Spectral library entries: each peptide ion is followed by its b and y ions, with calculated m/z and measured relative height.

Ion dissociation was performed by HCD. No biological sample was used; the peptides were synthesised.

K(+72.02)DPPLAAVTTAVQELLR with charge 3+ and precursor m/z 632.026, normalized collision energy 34
175.119 39 y1
288.203 15 y2
316.150 16 b2
379.232 20 y6^2
383.211 14 b7^2
401.287 13 y3
413.203 11 b3
432.745 9 b8^2
530.330 15 y4
569.311 8 b11^2
623.340 9 b5
658.388 47 y5
694.377 41 b6
757.457 76 y6
765.414 100 b7
828.494 42 y7
864.483 20 b8
929.541 45 y8
1030.589 66 y9

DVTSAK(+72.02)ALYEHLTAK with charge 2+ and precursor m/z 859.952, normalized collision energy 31
147.113 36 y1
215.103 100 b2
218.150 19 y2
316.150 52 b3
319.198 35 y3
373.190 16 b7^2
431.227 2 y7^2
432.282 17 y4
474.219 23 b5
523.287 1 y9^2
569.341 49 y5
623.346 14 y10^2
644.314 7 b11^2
658.864 8 y11^2
674.336 8 b6
698.383 21 y6
702.380 7 y12^2
745.373 10 b7
751.380 9 b13^2
802.438 2 y14^2
858.457 2 b8
974.531 42 y8
1045.568 61 y9
1245.684 32 y10
1287.622 7 b11
1316.721 22 y11
1400.706 4 b12
1403.753 23 y12
1501.753 2 b13
1504.801 10 y13

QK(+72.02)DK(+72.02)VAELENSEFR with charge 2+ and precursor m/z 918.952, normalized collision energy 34
175.119 29 y1
322.187 16 y2
329.182 14 b2
444.209 26 b3
652.305 15 y5
743.393 5 b5
781.348 17 y6
814.430 7 b6
894.432 35 y7
1023.474 40 y8
1094.511 100 y9
1193.580 41 y10
1393.696 17 y11
1508.723 32 y12